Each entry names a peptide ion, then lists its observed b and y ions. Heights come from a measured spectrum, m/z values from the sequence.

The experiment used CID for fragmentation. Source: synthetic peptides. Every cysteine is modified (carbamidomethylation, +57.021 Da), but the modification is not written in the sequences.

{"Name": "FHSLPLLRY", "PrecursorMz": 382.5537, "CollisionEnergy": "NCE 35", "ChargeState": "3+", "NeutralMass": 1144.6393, "ms2": {"182.081": [3, "y1"],"226.137": [10, "y3^2"],"282.679": [9, "y4^2"],"285.135": [2, "b2"],"291.655": [53, "b5^2"],"331.205": [53, "y5^2"],"338.182": [13, "y2"],"348.197": [43, "b6^2"],"404.739": [9, "b7^2"],"451.266": [100, "y3"],"482.790": [10, "b8^2"],"485.251": [21, "b4"],"564.350": [22, "y4"],"582.303": [27, "b5"],"661.403": [3, "y5"],"695.388": [7, "b6"]}}

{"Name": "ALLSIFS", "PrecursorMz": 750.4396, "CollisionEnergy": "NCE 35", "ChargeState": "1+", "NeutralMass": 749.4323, "ms2": {"253.118": [10, "y2"],"298.213": [10, "b3"],"366.202": [8, "y3"],"385.245": [23, "b4"],"453.234": [16, "y4"],"498.329": [94, "b5"],"566.318": [13, "y5"],"645.397": [100, "b6"]}}

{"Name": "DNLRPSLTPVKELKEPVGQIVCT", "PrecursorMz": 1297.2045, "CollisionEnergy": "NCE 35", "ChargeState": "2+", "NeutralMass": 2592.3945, "ms2": {"499.262": [11, "b4"],"596.315": [1, "b5"],"620.307": [1, "y5"],"675.872": [1, "b12^2"],"677.329": [3, "y6"],"683.347": [2, "b6"],"732.414": [1, "b13^2"],"796.431": [8, "b7"],"860.983": [3, "b15^2"],"873.450": [51, "y8"],"897.479": [27, "b8"],"899.493": [2, "y16^2"],"909.510": [1, "b16^2"],"959.044": [9, "b17^2"],"987.555": [4, "b18^2"],"994.532": [4, "b9"],"999.551": [2, "y18^2"],"1002.492": [13, "y9"],"1048.077": [2, "y19^2"],"1051.584": [24, "b19^2"],"1093.600": [28, "b10"],"1108.126": [55, "b20^2"],"1126.128": [9, "y20^2"],"1130.587": [17, "y10"],"1157.660": [90, "b21^2"],"1182.670": [13, "y21^2"],"1221.695": [39, "b11"],"1237.675": [52, "b22^2"],"1239.691": [100, "y22^2"],"1243.672": [27, "y11"],"1350.738": [30, "b12"],"1372.714": [12, "y12"],"1463.822": [21, "b13"],"1500.809": [11, "y13"],"1591.917": [58, "b14"],"1696.930": [20, "y15"],"1720.959": [98, "b15"],"1797.978": [6, "y16"],"1818.012": [2, "b16"],"1917.080": [13, "b17"],"1974.102": [4, "b18"]}}

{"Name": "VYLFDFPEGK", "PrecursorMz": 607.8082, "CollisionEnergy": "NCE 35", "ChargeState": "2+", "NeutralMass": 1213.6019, "ms2": {"204.134": [2, "y2"],"263.139": [45, "b2"],"376.223": [24, "b3"],"430.230": [16, "y4"],"476.742": [12, "y8^2"],"523.292": [9, "b4"],"558.274": [5, "y9^2"],"577.298": [17, "y5"],"638.318": [10, "b5"],"692.325": [32, "y6"],"785.387": [10, "b6"],"839.393": [70, "y7"],"952.477": [100, "y8"],"1011.482": [4, "b8"],"1115.541": [3, "y9"]}}

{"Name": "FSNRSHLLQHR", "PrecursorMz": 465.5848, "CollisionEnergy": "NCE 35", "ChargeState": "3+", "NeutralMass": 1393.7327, "ms2": {"175.119": [18, "y1"],"235.108": [4, "b2"],"277.164": [5, "y4^2"],"312.178": [14, "y2"],"333.706": [37, "y5^2"],"365.175": [68, "b6^2"],"402.235": [8, "y6^2"],"421.717": [91, "b7^2"],"440.236": [67, "y3"],"445.751": [50, "y7^2"],"478.259": [25, "b8^2"],"505.252": [4, "b4"],"523.802": [3, "y8^2"],"542.288": [26, "b9^2"],"553.320": [100, "y4"],"580.823": [43, "y9^2"],"592.284": [6, "b5"],"610.818": [23, "b10^2"],"624.339": [55, "y10^2"],"666.405": [33, "y5"],"729.343": [43, "b6"],"842.427": [5, "b7"],"955.511": [1, "b8"],"1083.569": [4, "b9"]}}

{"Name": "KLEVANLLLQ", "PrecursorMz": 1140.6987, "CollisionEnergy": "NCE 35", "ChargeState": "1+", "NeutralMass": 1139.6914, "ms2": {"470.297": [3, "b4"],"541.334": [5, "b5"],"655.377": [4, "b6"],"768.461": [20, "b7"],"881.545": [61, "b8"],"994.630": [100, "b9"],"1012.604": [1, "y9"]}}

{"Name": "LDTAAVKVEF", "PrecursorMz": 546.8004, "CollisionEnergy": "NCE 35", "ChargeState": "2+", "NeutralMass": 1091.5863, "ms2": {"166.086": [35, "y1"],"229.118": [26, "b2"],"295.129": [9, "y2"],"311.184": [9, "y5^2"],"330.166": [22, "b3"],"394.197": [9, "y3"],"399.740": [4, "b8^2"],"401.203": [17, "b4"],"432.745": [22, "y8^2"],"464.261": [39, "b9^2"],"472.240": [35, "b5"],"490.258": [13, "y9^2"],"522.292": [91, "y4"],"571.309": [48, "b6"],"621.361": [91, "y5"],"692.398": [100, "y6"],"699.404": [17, "b7"],"763.435": [43, "y7"],"798.472": [35, "b8"],"864.483": [61, "y8"],"927.515": [91, "b9"],"979.509": [4, "y9"]}}

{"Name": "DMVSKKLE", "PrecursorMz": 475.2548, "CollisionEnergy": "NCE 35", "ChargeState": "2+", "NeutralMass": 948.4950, "ms2": {"148.060": [7, "y1"],"247.075": [63, "b2"],"261.145": [9, "y2"],"302.687": [2, "y5^2"],"346.143": [14, "b3"],"352.221": [70, "y6^2"],"389.239": [17, "y3"],"401.728": [15, "b7^2"],"417.741": [72, "y7^2"],"433.175": [7, "b4"],"517.334": [14, "y4"],"561.270": [2, "b5"],"604.366": [100, "y5"],"689.365": [12, "b6"],"703.435": [63, "y6"],"802.449": [16, "b7"]}}

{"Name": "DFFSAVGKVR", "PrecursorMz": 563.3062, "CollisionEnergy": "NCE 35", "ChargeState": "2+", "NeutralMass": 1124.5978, "ms2": {"175.119": [8, "y1"],"263.103": [30, "b2"],"274.187": [8, "y2"],"279.690": [2, "y5^2"],"315.208": [4, "y6^2"],"358.724": [19, "y7^2"],"402.282": [10, "y3"],"410.171": [13, "b3"],"432.259": [100, "y8^2"],"459.304": [84, "y4"],"497.203": [14, "b4"],"505.793": [78, "y9^2"],"558.372": [37, "y5"],"568.240": [3, "b5"],"629.409": [44, "y6"],"667.309": [8, "b6"],"716.441": [99, "y7"],"724.330": [2, "b7"],"852.425": [1, "b8"],"863.510": [42, "y8"],"951.493": [9, "b9"]}}

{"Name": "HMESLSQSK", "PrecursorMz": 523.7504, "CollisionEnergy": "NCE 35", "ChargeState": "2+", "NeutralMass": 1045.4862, "ms2": {"234.145": [6, "y2"],"269.107": [42, "b2"],"325.179": [2, "y6^2"],"343.152": [3, "b6^2"],"362.203": [1, "y3"],"398.149": [7, "b3"],"449.235": [8, "y4"],"455.221": [2, "y8^2"],"485.181": [2, "b4"],"562.320": [4, "y5"],"598.265": [6, "b5"],"649.352": [21, "y6"],"685.297": [6, "b6"],"778.394": [100, "y7"],"813.356": [10, "b7"],"900.388": [11, "b8"],"909.435": [52, "y8"]}}

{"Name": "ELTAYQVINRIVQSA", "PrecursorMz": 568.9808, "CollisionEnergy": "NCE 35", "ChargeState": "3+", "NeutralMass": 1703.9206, "ms2": {"177.087": [8, "y2"],"305.146": [20, "y3"],"394.225": [4, "y7^2"],"404.214": [11, "y4"],"450.767": [11, "y8^2"],"500.301": [7, "y9^2"],"517.298": [8, "y5"],"594.822": [27, "b10^2"],"645.862": [25, "y11^2"],"651.364": [47, "b11^2"],"673.399": [8, "y6"],"681.380": [10, "y12^2"],"700.898": [89, "b12^2"],"706.341": [4, "b6"],"731.904": [6, "y13^2"],"764.928": [100, "b13^2"],"787.442": [14, "y7"],"788.446": [7, "y14^2"],"805.409": [4, "b7"],"808.444": [23, "b14^2"],"900.526": [4, "y8"],"918.493": [2, "b8"]}}

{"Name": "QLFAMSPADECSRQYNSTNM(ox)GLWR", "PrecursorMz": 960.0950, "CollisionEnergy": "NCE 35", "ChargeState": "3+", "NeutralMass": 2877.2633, "ms2": {"361.198": [2, "y2"],"389.218": [3, "b3"],"460.255": [1, "b4"],"531.304": [2, "y4"],"547.756": [1, "y9^2"],"591.296": [3, "b5"],"678.328": [4, "b6"],"747.329": [1, "b13^2"],"771.368": [3, "y12^2"],"792.382": [3, "y6"],"811.359": [2, "b14^2"],"846.418": [2, "b8"],"892.890": [2, "b15^2"],"893.430": [4, "y7"],"894.899": [6, "y14^2"],"949.912": [1, "b16^2"],"980.462": [4, "y8"],"1016.934": [3, "y16^2"],"1043.952": [2, "b18^2"],"1052.452": [3, "y17^2"],"1090.487": [1, "b10"],"1094.505": [6, "y9"],"1100.979": [96, "y18^2"],"1144.495": [100, "y19^2"],"1203.001": [2, "b21^2"],"1210.015": [43, "y20^2"],"1245.533": [33, "y21^2"],"1250.518": [2, "b11"],"1257.568": [2, "y10"],"1259.543": [2, "b22^2"],"1319.068": [74, "y22^2"],"1352.583": [2, "b23^2"],"1375.610": [1, "y23^2"]}}

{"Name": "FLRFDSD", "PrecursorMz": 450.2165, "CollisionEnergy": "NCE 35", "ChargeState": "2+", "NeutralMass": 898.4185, "ms2": {"134.045": [10, "y1"],"221.077": [33, "y2"],"261.160": [27, "b2"],"336.104": [6, "y3"],"340.182": [10, "b5^2"],"376.682": [4, "y6^2"],"383.698": [47, "b6^2"],"417.261": [33, "b3"],"483.172": [10, "y4"],"564.329": [12, "b4"],"639.273": [100, "y5"],"679.356": [57, "b5"],"752.357": [14, "y6"],"766.388": [55, "b6"]}}